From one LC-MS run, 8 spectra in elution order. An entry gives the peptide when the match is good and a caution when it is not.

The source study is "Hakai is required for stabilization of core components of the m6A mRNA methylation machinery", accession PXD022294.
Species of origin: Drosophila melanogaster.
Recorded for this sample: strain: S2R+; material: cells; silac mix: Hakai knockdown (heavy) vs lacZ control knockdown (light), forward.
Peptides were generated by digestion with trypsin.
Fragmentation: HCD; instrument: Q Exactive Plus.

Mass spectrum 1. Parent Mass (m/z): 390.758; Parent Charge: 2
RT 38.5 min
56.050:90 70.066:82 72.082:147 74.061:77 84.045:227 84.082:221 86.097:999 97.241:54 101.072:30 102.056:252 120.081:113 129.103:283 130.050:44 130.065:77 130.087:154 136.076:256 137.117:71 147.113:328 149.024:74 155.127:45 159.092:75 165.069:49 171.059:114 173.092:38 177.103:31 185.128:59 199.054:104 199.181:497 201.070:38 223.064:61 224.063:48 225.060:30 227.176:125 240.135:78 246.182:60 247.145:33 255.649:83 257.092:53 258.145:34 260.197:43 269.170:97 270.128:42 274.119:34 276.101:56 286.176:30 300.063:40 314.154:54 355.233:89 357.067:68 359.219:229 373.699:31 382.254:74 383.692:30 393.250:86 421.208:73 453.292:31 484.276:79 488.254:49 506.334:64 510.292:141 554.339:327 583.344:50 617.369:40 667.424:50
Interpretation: IITALNK[+8.0142] (0.95)
Mods: a heavy SILAC label on K7 | Calculated mass: 779.4996 Da | Cleavages seen: 6 of 6 | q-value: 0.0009 | Neutral mass: 779.501 Da | Order not shown by the fragments: none
What each peak is:
56.050:90 [unassigned] 70.066:82 [unassigned] 72.082:147 [unassigned] 74.061:77 [Imm-T] 84.045:227 [unassigned] 84.082:221 [unassigned] 86.097:999 [Imm-L/I] 97.241:54 [unassigned] 101.072:30 [unassigned] 102.056:252 [unassigned] 120.081:113 [unassigned] 129.103:283 [unassigned] 130.050:44 [unassigned] 130.065:77 [unassigned] 130.087:154 [unassigned] 136.076:256 [unassigned] 137.117:71 [y1-H2O] 147.113:328 [unassigned] 149.024:74 [unassigned] 155.127:45 [y1] 159.092:75 [unassigned] 165.069:49 [unassigned] 171.059:114 [unassigned] 173.092:38 [unassigned] 177.103:31 [unassigned] 185.128:59 [unassigned] 199.054:104 [unassigned] 199.181:497 [a2] 201.070:38 [unassigned] 223.064:61 [unassigned] 224.063:48 [unassigned] 225.060:30 [unassigned] 227.176:125 [b2] 240.135:78 [unassigned] 246.182:60 [unassigned] 247.145:33 [unassigned] 255.649:83 [unassigned] 257.092:53 [unassigned] 258.145:34 [unassigned] 260.197:43 [unassigned] 269.170:97 [y2] 270.128:42 [unassigned] 274.119:34 [unassigned] 276.101:56 [unassigned] 286.176:30 [internal-ITA] 300.063:40 [unassigned] 314.154:54 [unassigned] 355.233:89 [unassigned] 357.067:68 [unassigned] 359.219:229 [unassigned] 373.699:31 [unassigned] 382.254:74 [y3] 383.692:30 [unassigned] 393.250:86 [unassigned] 421.208:73 [unassigned] 453.292:31 [y4] 484.276:79 [unassigned] 488.254:49 [unassigned] 506.334:64 [unassigned] 510.292:141 [unassigned] 554.339:327 [y5] 583.344:50 [unassigned] 617.369:40 [unassigned] 667.424:50 [y6]

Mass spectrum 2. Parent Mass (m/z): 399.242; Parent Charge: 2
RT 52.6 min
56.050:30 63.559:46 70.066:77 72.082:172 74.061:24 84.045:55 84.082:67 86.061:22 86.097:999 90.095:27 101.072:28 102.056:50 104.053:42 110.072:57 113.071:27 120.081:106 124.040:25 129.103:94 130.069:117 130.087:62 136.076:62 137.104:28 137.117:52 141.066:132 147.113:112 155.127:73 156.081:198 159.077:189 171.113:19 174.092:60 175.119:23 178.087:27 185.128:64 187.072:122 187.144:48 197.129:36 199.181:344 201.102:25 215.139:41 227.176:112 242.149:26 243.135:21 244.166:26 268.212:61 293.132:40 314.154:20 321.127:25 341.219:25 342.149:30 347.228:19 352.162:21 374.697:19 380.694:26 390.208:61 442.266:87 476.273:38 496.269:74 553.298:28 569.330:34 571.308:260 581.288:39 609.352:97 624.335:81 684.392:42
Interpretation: LLESLGR[+10.0083] (0.99)
Mods: a heavy SILAC label on R7 | Calculated mass: 796.4682 Da | Cleavages seen: 5 of 6 | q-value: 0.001 | Neutral mass: 796.469 Da | Order not shown by the fragments: S4-L5
What each peak is:
56.050:30 [unassigned] 63.559:46 [unassigned] 70.066:77 [unassigned] 72.082:172 [unassigned] 74.061:24 [unassigned] 84.045:55 [Imm-E-H2O] 84.082:67 [unassigned] 86.061:22 [unassigned] 86.097:999 [Imm-L/I] 90.095:27 [unassigned] 101.072:28 [unassigned] 102.056:50 [Imm-E] 104.053:42 [unassigned] 110.072:57 [unassigned] 113.071:27 [unassigned] 120.081:106 [unassigned] 124.040:25 [unassigned] 129.103:94 [unassigned] 130.069:117 [unassigned] 130.087:62 [unassigned] 136.076:62 [unassigned] 137.104:28 [unassigned] 137.117:52 [unassigned] 141.066:132 [unassigned] 147.113:112 [unassigned] 155.127:73 [unassigned] 156.081:198 [unassigned] 159.077:189 [unassigned] 171.113:19 [unassigned] 174.092:60 [unassigned] 175.119:23 [unassigned] 178.087:27 [unassigned] 185.128:64 [y1] 187.072:122 [unassigned] 187.144:48 [unassigned] 197.129:36 [unassigned] 199.181:344 [a2] 201.102:25 [unassigned] 215.139:41 [unassigned] 227.176:112 [b2] 242.149:26 [y2] 243.135:21 [unassigned] 244.166:26 [unassigned] 268.212:61 [unassigned] 293.132:40 [unassigned] 314.154:20 [unassigned] 321.127:25 [unassigned] 341.219:25 [unassigned] 342.149:30 [unassigned] 347.228:19 [unassigned] 352.162:21 [unassigned] 374.697:19 [unassigned] 380.694:26 [unassigned] 390.208:61 [unassigned] 442.266:87 [y4] 476.273:38 [unassigned] 496.269:74 [unassigned] 553.298:28 [y5-H2O] 569.330:34 [unassigned] 571.308:260 [y5] 581.288:39 [unassigned] 609.352:97 [unassigned] 624.335:81 [unassigned] 684.392:42 [y6]

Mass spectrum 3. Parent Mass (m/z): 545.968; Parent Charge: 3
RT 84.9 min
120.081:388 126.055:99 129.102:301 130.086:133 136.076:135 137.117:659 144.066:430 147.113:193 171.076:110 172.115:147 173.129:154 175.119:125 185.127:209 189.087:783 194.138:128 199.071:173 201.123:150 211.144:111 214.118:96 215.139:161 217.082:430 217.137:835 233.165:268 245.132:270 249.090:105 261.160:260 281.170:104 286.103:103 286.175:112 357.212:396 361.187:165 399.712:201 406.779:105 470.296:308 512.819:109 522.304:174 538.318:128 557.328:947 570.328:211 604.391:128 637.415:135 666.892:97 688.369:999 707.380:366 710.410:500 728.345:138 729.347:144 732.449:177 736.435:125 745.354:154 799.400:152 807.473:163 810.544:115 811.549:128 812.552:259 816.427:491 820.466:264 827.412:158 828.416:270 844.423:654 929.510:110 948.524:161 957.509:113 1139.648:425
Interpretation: DTSGK[+8.0142]PLIQMSLATR[+10.0083] (0.99)
Mods: a heavy SILAC label on K5 and a heavy SILAC label on R15 | Calculated mass: 1634.8781 Da | Cleavages seen: 11 of 14 | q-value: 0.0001 | Neutral mass: 1634.882 Da | Order not shown by the fragments: D1-T2, G4-K5, P6-L7
What each peak is:
120.081:388 [unassigned] 126.055:99 [unassigned] 129.102:301 [unassigned] 130.086:133 [unassigned] 136.076:135 [unassigned] 137.117:659 [unassigned] 144.066:430 [unassigned] 147.113:193 [unassigned] 171.076:110 [unassigned] 172.115:147 [unassigned] 173.129:154 [internal-SL-CO] 175.119:125 [unassigned] 185.127:209 [y1] 189.087:783 [a2] 194.138:128 [internal-GK[+8.0142]] 199.071:173 [b2-H2O] 201.123:150 [internal-SL] 211.144:111 [internal-PL] 214.118:96 [unassigned] 215.139:161 [unassigned] 217.082:430 [b2] 217.137:835 [unassigned] 233.165:268 [unassigned] 245.132:270 [unassigned] 249.090:105 [unassigned] 261.160:260 [unassigned] 281.170:104 [internal-SGK[+8.0142]] 286.103:103 [b3-H2O] 286.175:112 [y2] 357.212:396 [y3] 361.187:165 [unassigned] 399.712:201 [y7-H2O++] 406.779:105 [unassigned] 470.296:308 [y4] 512.819:109 [unassigned] 522.304:174 [unassigned] 538.318:128 [unassigned] 557.328:947 [y5] 570.328:211 [y10++] 604.391:128 [unassigned] 637.415:135 [unassigned] 666.892:97 [y12++] 688.369:999 [y6] 707.380:366 [b7] 710.410:500 [y13++] 728.345:138 [unassigned] 729.347:144 [unassigned] 732.449:177 [unassigned] 736.435:125 [unassigned] 745.354:154 [unassigned] 799.400:152 [y7-NH3] 807.473:163 [unassigned] 810.544:115 [unassigned] 811.549:128 [unassigned] 812.552:259 [unassigned] 816.427:491 [y7] 820.466:264 [b8] 827.412:158 [unassigned] 828.416:270 [unassigned] 844.423:654 [unassigned] 929.510:110 [y8] 948.524:161 [b9] 957.509:113 [unassigned] 1139.648:425 [y10]

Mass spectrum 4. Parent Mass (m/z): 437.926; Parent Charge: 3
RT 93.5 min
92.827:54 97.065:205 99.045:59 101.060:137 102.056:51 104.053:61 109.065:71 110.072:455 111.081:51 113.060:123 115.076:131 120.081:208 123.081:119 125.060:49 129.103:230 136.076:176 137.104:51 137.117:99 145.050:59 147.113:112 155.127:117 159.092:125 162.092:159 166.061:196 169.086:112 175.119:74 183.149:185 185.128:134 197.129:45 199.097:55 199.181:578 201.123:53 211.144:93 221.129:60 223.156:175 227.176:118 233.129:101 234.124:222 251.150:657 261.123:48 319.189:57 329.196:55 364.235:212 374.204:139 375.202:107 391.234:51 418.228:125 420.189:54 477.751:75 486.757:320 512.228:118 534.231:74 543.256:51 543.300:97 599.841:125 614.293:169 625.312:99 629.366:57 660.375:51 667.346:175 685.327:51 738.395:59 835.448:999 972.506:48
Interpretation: LILHPIIC[+125.0477]EK[+8.0142] (0.99)
Mods: N-ethylmaleimide on C8 and a heavy SILAC label on K10 | Calculated mass: 1310.7512 Da | Cleavages seen: 8 of 9 | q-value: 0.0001 | Neutral mass: 1310.756 Da | Order not shown by the fragments: C8-E9
What each peak is:
92.827:54 [unassigned] 97.065:205 [unassigned] 99.045:59 [unassigned] 101.060:137 [unassigned] 102.056:51 [Imm-E] 104.053:61 [unassigned] 109.065:71 [unassigned] 110.072:455 [Imm-H] 111.081:51 [unassigned] 113.060:123 [unassigned] 115.076:131 [unassigned] 120.081:208 [unassigned] 123.081:119 [unassigned] 125.060:49 [unassigned] 129.103:230 [unassigned] 136.076:176 [unassigned] 137.104:51 [unassigned] 137.117:99 [y1-H2O] 145.050:59 [unassigned] 147.113:112 [unassigned] 155.127:117 [y1] 159.092:125 [unassigned] 162.092:159 [unassigned] 166.061:196 [unassigned] 169.086:112 [unassigned] 175.119:74 [unassigned] 183.149:185 [unassigned] 185.128:134 [unassigned] 197.129:45 [unassigned] 199.097:55 [unassigned] 199.181:578 [a2] 201.123:53 [unassigned] 211.144:93 [unassigned] 221.129:60 [unassigned] 223.156:175 [unassigned] 227.176:118 [b2] 233.129:101 [unassigned] 234.124:222 [unassigned] 251.150:657 [unassigned] 261.123:48 [unassigned] 319.189:57 [unassigned] 329.196:55 [unassigned] 364.235:212 [internal-ILH] 374.204:139 [unassigned] 375.202:107 [unassigned] 391.234:51 [unassigned] 418.228:125 [y6++] 420.189:54 [unassigned] 477.751:75 [y7-H2O++] 486.757:320 [y7++] 512.228:118 [y3] 534.231:74 [unassigned] 543.256:51 [unassigned] 543.300:97 [y8++] 599.841:125 [y9++] 614.293:169 [unassigned] 625.312:99 [y4] 629.366:57 [unassigned] 660.375:51 [unassigned] 667.346:175 [unassigned] 685.327:51 [unassigned] 738.395:59 [y5] 835.448:999 [y6] 972.506:48 [y7]

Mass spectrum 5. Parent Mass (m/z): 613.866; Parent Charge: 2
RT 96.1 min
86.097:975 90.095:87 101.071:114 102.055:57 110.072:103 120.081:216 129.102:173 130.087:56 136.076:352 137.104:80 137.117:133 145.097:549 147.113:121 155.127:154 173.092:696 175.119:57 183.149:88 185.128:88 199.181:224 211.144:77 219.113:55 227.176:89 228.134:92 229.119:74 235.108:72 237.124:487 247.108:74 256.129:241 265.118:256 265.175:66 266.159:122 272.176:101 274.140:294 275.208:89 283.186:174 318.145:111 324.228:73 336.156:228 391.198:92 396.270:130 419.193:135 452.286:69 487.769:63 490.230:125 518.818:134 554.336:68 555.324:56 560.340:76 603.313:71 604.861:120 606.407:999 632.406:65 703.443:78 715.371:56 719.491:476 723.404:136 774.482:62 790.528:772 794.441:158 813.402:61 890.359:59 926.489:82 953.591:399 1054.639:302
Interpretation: TATYALPLIQK[+8.0142] (0.99)
Mods: a heavy SILAC label on K11 | Calculated mass: 1225.7162 Da | Cleavages seen: 8 of 10 | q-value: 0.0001 | Neutral mass: 1225.717 Da | Order not shown by the fragments: T1-A2, P7-L8
What each peak is:
86.097:975 [Imm-L/I] 90.095:87 [unassigned] 101.071:114 [Imm-Q] 102.055:57 [unassigned] 110.072:103 [unassigned] 120.081:216 [unassigned] 129.102:173 [unassigned] 130.087:56 [unassigned] 136.076:352 [Imm-Y] 137.104:80 [unassigned] 137.117:133 [y1-H2O] 145.097:549 [a2] 147.113:121 [unassigned] 155.127:154 [y1] 173.092:696 [b2] 175.119:57 [unassigned] 183.149:88 [internal-LP-CO] 185.128:88 [internal-AL] 199.181:224 [internal-LI-CO] 211.144:77 [internal-LP] 219.113:55 [unassigned] 227.176:89 [internal-LI] 228.134:92 [unassigned] 229.119:74 [unassigned] 235.108:72 [internal-YA] 237.124:487 [internal-TY-CO] 247.108:74 [internal-TY-H2O] 256.129:241 [b3-H2O] 265.118:256 [internal-TY] 265.175:66 [y2-H2O] 266.159:122 [y2-NH3] 272.176:101 [unassigned] 274.140:294 [b3] 275.208:89 [unassigned] 283.186:174 [y2] 318.145:111 [internal-ATY-H2O] 324.228:73 [internal-LPL] 336.156:228 [internal-ATY] 391.198:92 [unassigned] 396.270:130 [y3] 419.193:135 [b4-H2O] 452.286:69 [internal-PLIQ] 487.769:63 [unassigned] 490.230:125 [b5-H2O] 518.818:134 [y9-H2O++] 554.336:68 [y10-H2O++] 555.324:56 [unassigned] 560.340:76 [unassigned] 603.313:71 [b6-H2O] 604.861:120 [precursor-H2O++] 606.407:999 [y5] 632.406:65 [unassigned] 703.443:78 [unassigned] 715.371:56 [unassigned] 719.491:476 [y6] 723.404:136 [unassigned] 774.482:62 [unassigned] 790.528:772 [y7] 794.441:158 [unassigned] 813.402:61 [unassigned] 890.359:59 [unassigned] 926.489:82 [unassigned] 953.591:399 [y8] 1054.639:302 [y9]

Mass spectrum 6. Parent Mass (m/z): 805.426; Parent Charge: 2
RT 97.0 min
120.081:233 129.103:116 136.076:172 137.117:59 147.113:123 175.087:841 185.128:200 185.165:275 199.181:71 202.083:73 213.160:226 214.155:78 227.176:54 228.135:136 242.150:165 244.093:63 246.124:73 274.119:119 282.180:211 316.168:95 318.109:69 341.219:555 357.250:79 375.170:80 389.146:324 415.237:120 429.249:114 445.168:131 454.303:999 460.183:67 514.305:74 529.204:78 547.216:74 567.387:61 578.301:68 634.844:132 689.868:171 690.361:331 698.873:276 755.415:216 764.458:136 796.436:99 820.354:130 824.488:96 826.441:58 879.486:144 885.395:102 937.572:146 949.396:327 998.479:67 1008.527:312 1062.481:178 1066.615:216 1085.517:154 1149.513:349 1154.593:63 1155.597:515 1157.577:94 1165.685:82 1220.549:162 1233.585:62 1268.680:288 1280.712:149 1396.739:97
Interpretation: NSQDVELQ[+0.9840]QLPPLK (0.50); NSQDVELQQ[+0.9840]LPPLK (0.45)
Neutral mass: 1608.837 Da
What each peak is under the best match:
120.081:233 [unassigned] 129.103:116 [y1-H2O] 136.076:172 [unassigned] 137.117:59 [unassigned] 147.113:123 [y1] 175.087:841 [unassigned] 185.128:200 [unassigned] 185.165:275 [unassigned] 199.181:71 [unassigned] 202.083:73 [b2] 213.160:226 [unassigned] 214.155:78 [unassigned] 227.176:54 [unassigned] 228.135:136 [unassigned] 242.150:165 [unassigned] 244.093:63 [unassigned] 246.124:73 [unassigned] 274.119:119 [unassigned] 282.180:211 [unassigned] 316.168:95 [unassigned] 318.109:69 [unassigned] 341.219:555 [unassigned] 357.250:79 [y3] 375.170:80 [unassigned] 389.146:324 [unassigned] 415.237:120 [unassigned] 429.249:114 [unassigned] 445.168:131 [b4] 454.303:999 [y4] 460.183:67 [unassigned] 514.305:74 [unassigned] 529.204:78 [unassigned] 547.216:74 [unassigned] 567.387:61 [y5] 578.301:68 [unassigned] 634.844:132 [unassigned] 689.868:171 [unassigned] 690.361:331 [unassigned] 698.873:276 [unassigned] 755.415:216 [unassigned] 764.458:136 [unassigned] 796.436:99 [unassigned] 820.354:130 [unassigned] 824.488:96 [y7] 826.441:58 [unassigned] 879.486:144 [unassigned] 885.395:102 [unassigned] 937.572:146 [y8] 949.396:327 [unassigned] 998.479:67 [unassigned] 1008.527:312 [unassigned] 1062.481:178 [unassigned] 1066.615:216 [y9] 1085.517:154 [unassigned] 1149.513:349 [unassigned] 1154.593:63 [unassigned] 1155.597:515 [unassigned] 1157.577:94 [unassigned] 1165.685:82 [y10] 1220.549:162 [unassigned] 1233.585:62 [unassigned] 1268.680:288 [unassigned] 1280.712:149 [y11] 1396.739:97 [unassigned]

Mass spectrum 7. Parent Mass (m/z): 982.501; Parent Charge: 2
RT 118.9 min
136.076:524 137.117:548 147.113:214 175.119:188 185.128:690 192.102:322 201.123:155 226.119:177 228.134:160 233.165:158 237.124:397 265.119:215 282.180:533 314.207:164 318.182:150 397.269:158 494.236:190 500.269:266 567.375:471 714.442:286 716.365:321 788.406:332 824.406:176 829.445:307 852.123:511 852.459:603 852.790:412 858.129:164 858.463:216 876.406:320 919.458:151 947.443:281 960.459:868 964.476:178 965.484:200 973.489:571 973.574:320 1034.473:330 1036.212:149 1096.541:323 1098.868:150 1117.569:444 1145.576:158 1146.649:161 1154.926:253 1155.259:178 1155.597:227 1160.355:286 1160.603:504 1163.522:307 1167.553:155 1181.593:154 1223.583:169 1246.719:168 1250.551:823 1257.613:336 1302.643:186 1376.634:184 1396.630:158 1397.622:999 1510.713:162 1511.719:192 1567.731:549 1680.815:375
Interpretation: K[+8.0142]FLGLFSESAFNDESVR[+10.0083] (0.99)
Mods: a heavy SILAC label on K1 and a heavy SILAC label on R17 | Calculated mass: 1962.9806 Da | Cleavages seen: 11 of 16 | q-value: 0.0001 | Neutral mass: 1962.987 Da | Order not shown by the fragments: K1-L3, F11-D13, E14-S15
What each peak is:
136.076:524 [unassigned] 137.117:548 [unassigned] 147.113:214 [unassigned] 175.119:188 [unassigned] 185.128:690 [y1] 192.102:322 [unassigned] 201.123:155 [unassigned] 226.119:177 [unassigned] 228.134:160 [unassigned] 233.165:158 [unassigned] 237.124:397 [unassigned] 265.119:215 [unassigned] 282.180:533 [unassigned] 314.207:164 [unassigned] 318.182:150 [internal-FLG] 397.269:158 [b3] 494.236:190 [unassigned] 500.269:266 [y4] 567.375:471 [b5] 714.442:286 [b6] 716.365:321 [unassigned] 788.406:332 [unassigned] 824.406:176 [unassigned] 829.445:307 [unassigned] 852.123:511 [unassigned] 852.459:603 [unassigned] 852.790:412 [unassigned] 858.129:164 [unassigned] 858.463:216 [unassigned] 876.406:320 [y7] 919.458:151 [unassigned] 947.443:281 [y8] 960.459:868 [unassigned] 964.476:178 [unassigned] 965.484:200 [unassigned] 973.489:571 [precursor-H2O++] 973.574:320 [unassigned] 1034.473:330 [y9] 1036.212:149 [unassigned] 1096.541:323 [unassigned] 1098.868:150 [unassigned] 1117.569:444 [unassigned] 1145.576:158 [unassigned] 1146.649:161 [unassigned] 1154.926:253 [unassigned] 1155.259:178 [unassigned] 1155.597:227 [unassigned] 1160.355:286 [unassigned] 1160.603:504 [unassigned] 1163.522:307 [y10] 1167.553:155 [unassigned] 1181.593:154 [unassigned] 1223.583:169 [unassigned] 1246.719:168 [unassigned] 1250.551:823 [y11] 1257.613:336 [unassigned] 1302.643:186 [unassigned] 1376.634:184 [unassigned] 1396.630:158 [unassigned] 1397.622:999 [y12] 1510.713:162 [y13] 1511.719:192 [y13 isotope] 1567.731:549 [y14] 1680.815:375 [b15]

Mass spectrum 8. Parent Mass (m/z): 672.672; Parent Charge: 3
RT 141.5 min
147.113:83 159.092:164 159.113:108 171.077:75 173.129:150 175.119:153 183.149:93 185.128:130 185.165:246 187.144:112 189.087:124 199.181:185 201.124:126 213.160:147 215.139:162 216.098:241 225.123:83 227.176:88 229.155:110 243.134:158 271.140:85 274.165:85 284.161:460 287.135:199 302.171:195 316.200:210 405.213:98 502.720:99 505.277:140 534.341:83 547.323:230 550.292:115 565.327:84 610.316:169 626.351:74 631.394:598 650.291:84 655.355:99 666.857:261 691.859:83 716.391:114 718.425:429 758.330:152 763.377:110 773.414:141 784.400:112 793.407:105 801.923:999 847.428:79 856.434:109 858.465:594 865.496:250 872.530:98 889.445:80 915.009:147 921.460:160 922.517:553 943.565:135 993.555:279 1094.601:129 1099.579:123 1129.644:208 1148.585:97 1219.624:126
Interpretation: TNALDQDYTAGFSPFVLR selected as M+1 (0.99)
Mods: none | Calculated mass: 2013.9796 Da | Cleavages seen: 11 of 17 | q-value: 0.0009 | Neutral mass: 2014.994 Da (M+1 peak) | Order not shown by the fragments: T1-N2, L4-D7, F15-L17
What each peak is:
147.113:83 [unassigned] 159.092:164 [unassigned] 159.113:108 [unassigned] 171.077:75 [unassigned] 173.129:150 [unassigned] 175.119:153 [y1] 183.149:93 [unassigned] 185.128:130 [unassigned] 185.165:246 [unassigned] 187.144:112 [unassigned] 189.087:124 [unassigned] 199.181:185 [unassigned] 201.124:126 [unassigned] 213.160:147 [unassigned] 215.139:162 [unassigned] 216.098:241 [b2] 225.123:83 [unassigned] 227.176:88 [unassigned] 229.155:110 [unassigned] 243.134:158 [unassigned] 271.140:85 [unassigned] 274.165:85 [unassigned] 284.161:460 [unassigned] 287.135:199 [b3] 302.171:195 [unassigned] 316.200:210 [y5++] 405.213:98 [unassigned] 502.720:99 [unassigned] 505.277:140 [unassigned] 534.341:83 [y4] 547.323:230 [unassigned] 550.292:115 [unassigned] 565.327:84 [unassigned] 610.316:169 [unassigned] 626.351:74 [unassigned] 631.394:598 [y5] 650.291:84 [unassigned] 655.355:99 [unassigned] 666.857:261 [unassigned] 691.859:83 [unassigned] 716.391:114 [unassigned] 718.425:429 [y6] 758.330:152 [b7] 763.377:110 [unassigned] 773.414:141 [unassigned] 784.400:112 [unassigned] 793.407:105 [unassigned] 801.923:999 [unassigned] 847.428:79 [unassigned] 856.434:109 [unassigned] 858.465:594 [unassigned] 865.496:250 [y7] 872.530:98 [unassigned] 889.445:80 [unassigned] 915.009:147 [unassigned] 921.460:160 [unassigned] 922.517:553 [y8] 943.565:135 [unassigned] 993.555:279 [y9] 1094.601:129 [y10] 1099.579:123 [unassigned] 1129.644:208 [unassigned] 1148.585:97 [unassigned] 1219.624:126 [unassigned]